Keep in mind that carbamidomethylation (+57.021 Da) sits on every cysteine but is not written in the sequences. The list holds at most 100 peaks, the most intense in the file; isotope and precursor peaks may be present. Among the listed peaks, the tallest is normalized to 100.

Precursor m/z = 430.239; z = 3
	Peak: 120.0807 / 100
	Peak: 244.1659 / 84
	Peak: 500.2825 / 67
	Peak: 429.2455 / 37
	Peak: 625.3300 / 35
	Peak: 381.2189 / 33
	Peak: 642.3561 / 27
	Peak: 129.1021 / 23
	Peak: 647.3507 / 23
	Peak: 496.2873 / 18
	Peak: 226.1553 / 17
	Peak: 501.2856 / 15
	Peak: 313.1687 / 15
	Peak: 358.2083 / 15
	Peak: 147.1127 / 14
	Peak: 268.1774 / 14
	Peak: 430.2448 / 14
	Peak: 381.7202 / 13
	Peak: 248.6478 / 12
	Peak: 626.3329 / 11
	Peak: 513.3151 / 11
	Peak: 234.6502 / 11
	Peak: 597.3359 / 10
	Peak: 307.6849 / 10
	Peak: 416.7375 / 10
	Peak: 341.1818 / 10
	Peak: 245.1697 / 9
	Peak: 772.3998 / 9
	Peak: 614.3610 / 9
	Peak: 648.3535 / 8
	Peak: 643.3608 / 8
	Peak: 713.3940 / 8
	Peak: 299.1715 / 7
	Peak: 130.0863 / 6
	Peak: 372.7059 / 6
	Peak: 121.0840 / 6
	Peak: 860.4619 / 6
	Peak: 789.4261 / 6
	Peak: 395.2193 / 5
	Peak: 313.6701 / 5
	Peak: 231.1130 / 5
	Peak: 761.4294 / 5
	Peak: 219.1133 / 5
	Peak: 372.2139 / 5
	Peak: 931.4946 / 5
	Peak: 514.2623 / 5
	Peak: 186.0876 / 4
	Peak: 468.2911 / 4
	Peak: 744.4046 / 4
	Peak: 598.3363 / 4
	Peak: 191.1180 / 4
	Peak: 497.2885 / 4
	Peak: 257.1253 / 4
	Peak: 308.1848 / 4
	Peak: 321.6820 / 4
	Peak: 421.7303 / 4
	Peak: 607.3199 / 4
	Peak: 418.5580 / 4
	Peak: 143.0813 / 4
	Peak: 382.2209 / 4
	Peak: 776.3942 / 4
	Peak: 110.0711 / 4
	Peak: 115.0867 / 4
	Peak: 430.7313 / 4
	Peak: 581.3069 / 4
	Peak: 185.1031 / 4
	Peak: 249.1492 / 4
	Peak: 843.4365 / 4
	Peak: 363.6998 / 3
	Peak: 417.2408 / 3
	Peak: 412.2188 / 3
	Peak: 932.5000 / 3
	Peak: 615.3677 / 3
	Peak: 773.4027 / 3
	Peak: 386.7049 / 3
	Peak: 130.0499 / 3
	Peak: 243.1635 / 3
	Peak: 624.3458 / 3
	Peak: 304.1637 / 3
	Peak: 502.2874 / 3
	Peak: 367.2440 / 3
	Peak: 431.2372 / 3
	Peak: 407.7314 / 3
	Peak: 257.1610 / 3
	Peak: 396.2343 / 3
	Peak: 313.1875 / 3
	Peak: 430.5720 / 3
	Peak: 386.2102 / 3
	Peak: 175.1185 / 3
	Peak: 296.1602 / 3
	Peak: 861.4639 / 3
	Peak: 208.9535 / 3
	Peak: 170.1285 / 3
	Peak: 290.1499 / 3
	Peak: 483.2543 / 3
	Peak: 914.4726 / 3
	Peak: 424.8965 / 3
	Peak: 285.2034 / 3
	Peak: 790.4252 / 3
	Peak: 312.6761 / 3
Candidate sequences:
#1 KQQKEVNWTK (99%)
Modifications: none; Theoretical neutral mass: 1287.6935 Da; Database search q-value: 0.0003; Order not shown by the fragments: K1-Q2, Q3-K4, V6-T9
Ion assignments: b2-H2O(2+) at 120.0807, b5-NH3 at 625.3300, b5 at 642.3561, y1-H2O at 129.1021, y5 at 647.3507, b4-NH3 at 496.2873, b5-NH3(2+) at 313.1687, y1 at 147.1127, b4-NH3(2+) at 248.6478, b5-NH3 iso1 at 626.3329, b4 at 513.3151, a5 at 614.3610, y5 iso1 at 648.3535, b5 iso1 at 643.3608, y1-NH3 at 130.0863, b5-NH3(2+) iso1 at 313.6701, int(QQKE) at 514.2623, b4-NH3 iso1 at 497.2885, b5(2+) at 321.6820, y6 at 776.3942, b4-NH3(2+) iso1 at 249.1492, a5 iso1 at 615.3677, b5-H2O at 624.3458, b2 at 257.1610, b5-H2O(2+) at 312.6761

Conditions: Cleavage enzyme: trypsin. Note that the data were acquired on Orbitrap Exploris 480 with HCD fragmentation.